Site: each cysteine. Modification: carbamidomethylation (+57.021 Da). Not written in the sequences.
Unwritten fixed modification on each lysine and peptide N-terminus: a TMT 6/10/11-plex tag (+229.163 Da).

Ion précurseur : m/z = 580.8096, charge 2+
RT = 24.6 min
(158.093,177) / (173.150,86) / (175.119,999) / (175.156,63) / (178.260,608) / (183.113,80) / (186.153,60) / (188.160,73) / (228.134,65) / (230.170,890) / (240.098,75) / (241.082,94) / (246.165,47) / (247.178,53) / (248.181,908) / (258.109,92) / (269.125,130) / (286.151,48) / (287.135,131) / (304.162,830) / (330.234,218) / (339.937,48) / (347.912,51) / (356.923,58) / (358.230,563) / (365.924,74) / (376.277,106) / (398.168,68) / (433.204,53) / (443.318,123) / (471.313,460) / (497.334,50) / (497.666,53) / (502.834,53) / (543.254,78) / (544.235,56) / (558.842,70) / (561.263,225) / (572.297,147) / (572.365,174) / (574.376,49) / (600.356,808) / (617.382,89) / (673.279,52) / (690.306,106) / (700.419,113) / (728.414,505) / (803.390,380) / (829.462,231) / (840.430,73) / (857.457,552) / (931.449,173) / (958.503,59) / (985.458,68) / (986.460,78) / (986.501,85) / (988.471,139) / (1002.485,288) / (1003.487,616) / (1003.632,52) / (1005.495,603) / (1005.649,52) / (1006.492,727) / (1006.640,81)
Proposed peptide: QLEQEER [near certain, 99%]
PTMs: only the fixed ones
Precursor error: +0.9 ppm
Bond coverage: 6 of 6
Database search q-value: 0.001
Matched peaks:
* 158.093 = y1-NH3
* 175.119 = y1
* 230.170 = cleaved tag
* 240.098 = internal EQ-H2O
* 258.109 = internal EQ
* 286.151 = y2-H2O
* 287.135 = y2-NH3
* 304.162 = y2
* 330.234 = a1
* 358.230 = b1
* 433.204 = y3
* 443.318 = a2
* 471.313 = b2
* 543.254 = y4-H2O
* 544.235 = y4-NH3
* 561.263 = y4
* 572.297 = precursor-NH3++
* 572.365 = a3
* 600.356 = b3
* 673.279 = y5-NH3
* 690.306 = y5
* 700.419 = a4
* 728.414 = b4
* 803.390 = y6
* 829.462 = a5
* 840.430 = b5-NH3
* 857.457 = b5
* 958.503 = a6
* 986.501 = b6

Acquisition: The sample was sourced from Cricetulus griseus. The sample: tmt channels: CHO-K1-IgG cells, CHL-YN-IgG cells, lung tissue (triplicates); fraction: 24. Digested with trypsin. Acquisition details: instrument Orbitrap Fusion Lumos, fragmentation HCD.